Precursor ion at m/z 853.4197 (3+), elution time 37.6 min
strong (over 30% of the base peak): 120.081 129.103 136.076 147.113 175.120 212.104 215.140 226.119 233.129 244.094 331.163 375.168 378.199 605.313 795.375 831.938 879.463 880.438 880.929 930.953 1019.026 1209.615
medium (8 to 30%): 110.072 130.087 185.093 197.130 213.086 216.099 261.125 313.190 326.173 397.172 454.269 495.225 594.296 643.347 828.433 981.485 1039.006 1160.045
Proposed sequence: SSSPYPNYPDLKPPSSPTPSKPQS
Certainty: 60%
Observed mass: 2557.237 Da
Annotated peaks: immonium Y = 136.076 | y2-H2O = 216.099 | b3-H2O = 244.094 | int PSK = 313.190 | int PDL = 326.173 | y3 = 331.163 | int YPN = 375.168 | int PDLK = 454.269 | y12^2 = 605.313 | y6 = 643.347 | y16^2 = 831.938 | y19^2 = 1019.026 | y12 = 1209.615

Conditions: enzyme=trypsin. Ions fragmented via HCD.